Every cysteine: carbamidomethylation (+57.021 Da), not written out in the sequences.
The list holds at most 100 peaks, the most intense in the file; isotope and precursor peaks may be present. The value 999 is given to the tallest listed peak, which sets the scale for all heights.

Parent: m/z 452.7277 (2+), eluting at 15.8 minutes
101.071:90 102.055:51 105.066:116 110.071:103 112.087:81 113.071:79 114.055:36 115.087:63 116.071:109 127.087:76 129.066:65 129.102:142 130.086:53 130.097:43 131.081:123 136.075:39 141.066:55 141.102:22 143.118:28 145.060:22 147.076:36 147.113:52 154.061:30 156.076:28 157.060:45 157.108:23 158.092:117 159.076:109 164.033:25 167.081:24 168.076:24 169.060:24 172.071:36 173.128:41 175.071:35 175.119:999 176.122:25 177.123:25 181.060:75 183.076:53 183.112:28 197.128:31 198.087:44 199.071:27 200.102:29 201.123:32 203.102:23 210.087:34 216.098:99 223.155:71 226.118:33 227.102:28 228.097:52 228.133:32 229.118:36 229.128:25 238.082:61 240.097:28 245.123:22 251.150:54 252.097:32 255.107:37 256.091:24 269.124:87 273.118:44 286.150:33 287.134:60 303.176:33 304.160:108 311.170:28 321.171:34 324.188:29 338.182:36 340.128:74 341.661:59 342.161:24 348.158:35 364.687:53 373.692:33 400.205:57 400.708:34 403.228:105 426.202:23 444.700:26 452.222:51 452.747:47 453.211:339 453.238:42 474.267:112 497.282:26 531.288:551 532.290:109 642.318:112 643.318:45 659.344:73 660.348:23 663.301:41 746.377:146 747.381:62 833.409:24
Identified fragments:
175.12	y1
304.16	y2
403.23	y3
474.27	y4
531.29	y5
659.34	y6
746.38	y7
373.69	y7²⁺
833.41	y8
159.08	b2
157.11	y1-H2O
158.09	y1-NH3
286.15	y2-H2O
287.13	y2-NH3
642.32	y6-NH3
321.17	y6-H2O²⁺
364.69	y7-H2O²⁺
141.07	b2-H2O
228.10	b3-H2O
131.08	a2
129.07	int(GA)
147.08	int(SS-CO)
157.06	int(SS-H2O)
175.07	int(SS)
198.09	int(SQ-H2O)
201.12	int(VE-CO)
216.10	int(SQ)
228.13	int(GAV)
229.12	int(VE)
255.11	int(SQG-H2O)
273.12	int(SQG)
101.07	imm. Q
102.06	imm. E
112.09	imm. R-NH3
176.12	y1 M+1
532.29	y5 M+1
643.32	y6-NH3 M+1
660.35	y6 M+1
747.38	y7 M+1
Likeliest peptide: ASSQGAVER
Chance of being right: 99%
Modified residues: none
Elemental formula: C35H61N13O15
Monoisotopic mass: 903.4410 Da
Intensity explained: 57%
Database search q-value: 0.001
Measured neutral mass: 903.441 Da
Residues the ladder does not order: none

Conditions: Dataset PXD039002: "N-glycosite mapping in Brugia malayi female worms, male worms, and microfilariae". The origin of the sample is Brugia malayi. Sample details: material: microfilariae; time: microfilariae; treatment: PNGase F deglycosylation in 18O water; extract: total tryptic peptides (no enrichment). enzyme=trypsin. Which instrument and fragmentation? Q Exactive and HCD.